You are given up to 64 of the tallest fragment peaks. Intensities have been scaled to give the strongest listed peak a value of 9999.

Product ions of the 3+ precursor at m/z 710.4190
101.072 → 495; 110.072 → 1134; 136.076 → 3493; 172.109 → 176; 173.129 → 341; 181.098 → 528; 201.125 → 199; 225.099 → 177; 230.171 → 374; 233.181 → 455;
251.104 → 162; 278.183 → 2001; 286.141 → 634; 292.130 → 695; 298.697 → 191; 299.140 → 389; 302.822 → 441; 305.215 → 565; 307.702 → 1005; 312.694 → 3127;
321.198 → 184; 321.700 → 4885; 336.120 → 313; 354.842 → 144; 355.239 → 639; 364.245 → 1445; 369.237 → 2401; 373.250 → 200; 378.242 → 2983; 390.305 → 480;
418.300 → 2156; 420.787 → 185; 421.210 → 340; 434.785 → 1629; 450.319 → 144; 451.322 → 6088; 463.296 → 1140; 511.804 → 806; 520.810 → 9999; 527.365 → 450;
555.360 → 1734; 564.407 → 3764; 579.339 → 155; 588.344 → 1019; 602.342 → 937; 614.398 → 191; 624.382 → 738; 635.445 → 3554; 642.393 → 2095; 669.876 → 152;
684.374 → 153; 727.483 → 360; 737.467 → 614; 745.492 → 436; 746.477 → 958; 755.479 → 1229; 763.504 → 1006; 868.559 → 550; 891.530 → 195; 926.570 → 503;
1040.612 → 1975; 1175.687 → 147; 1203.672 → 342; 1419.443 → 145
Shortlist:
  (tmtpro)-LHSLLGDYYQAIK(tmtpro)	99%
Mods: a TMTpro tag on the N-terminus and a TMTpro tag on K13
Calculated monoisotopic mass: 2128.2178 Da
Precursor mass error: +8.2 ppm
Intensity explained: 88%
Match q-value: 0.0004
Protein's organism: Mus musculus
Observed mass: 2128.235 Da
Assignments:
101.072 → 495 immonium Q; 110.072 → 1134 immonium H; 136.076 → 3493 immonium Y; 172.109 → 176 ?; 173.129 → 341 internal-SL-CO; 181.098 → 528 ?; 201.125 → 199 internal-SL; 225.099 → 177 internal-HS; 230.171 → 374 ?; 233.181 → 455 ?;
251.104 → 162 ?; 278.183 → 2001 b(2)++; 286.141 → 634 internal-LGD; 292.130 → 695 internal-YQ; 298.697 → 191 ?; 299.140 → 389 ?; 302.822 → 441 ?; 305.215 → 565 intact tag; 307.702 → 1005 ?; 312.694 → 3127 b(3)-H2O++;
321.198 → 184 ?; 321.700 → 4885 b(3)++; 336.120 → 313 internal-GDY; 354.842 → 144 ?; 355.239 → 639 ?; 364.245 → 1445 ?; 369.237 → 2401 b(4)-H2O++; 373.250 → 200 ?; 378.242 → 2983 b(4)++; 390.305 → 480 a(1);
418.300 → 2156 b(1); 420.787 → 185 ?; 421.210 → 340 ?; 434.785 → 1629 b(5)++; 450.319 → 144 ?; 451.322 → 6088 y(1); 463.296 → 1140 b(6)++; 511.804 → 806 b(7)-H2O++; 520.810 → 9999 b(7)++; 527.365 → 450 a(2);
555.360 → 1734 b(2); 564.407 → 3764 y(2); 579.339 → 155 ?; 588.344 → 1019 ?; 602.342 → 937 b(8)++; 614.398 → 191 a(3); 624.382 → 738 b(3)-H2O; 635.445 → 3554 y(3); 642.393 → 2095 b(3); 669.876 → 152 ?;
684.374 → 153 ?; 727.483 → 360 a(4); 737.467 → 614 b(4)-H2O; 745.492 → 436 y(4)-H2O; 746.477 → 958 y(4)-NH3; 755.479 → 1229 b(4); 763.504 → 1006 y(4); 868.559 → 550 b(5); 891.530 → 195 ?; 926.570 → 503 y(5);
1040.612 → 1975 b(7); 1175.687 → 147 a(8); 1203.672 → 342 b(8); 1419.443 → 145 ?

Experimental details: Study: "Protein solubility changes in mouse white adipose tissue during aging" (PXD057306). Derived from Mus musculus. Experimental condition: run type: fraction series; material: white adipose tissue; fraction: basic pH reverse phase fraction 12. The peptides result from digestion with trypsin. The instrument in this experiment was Q Exactive HF; ions were fragmented by HCD.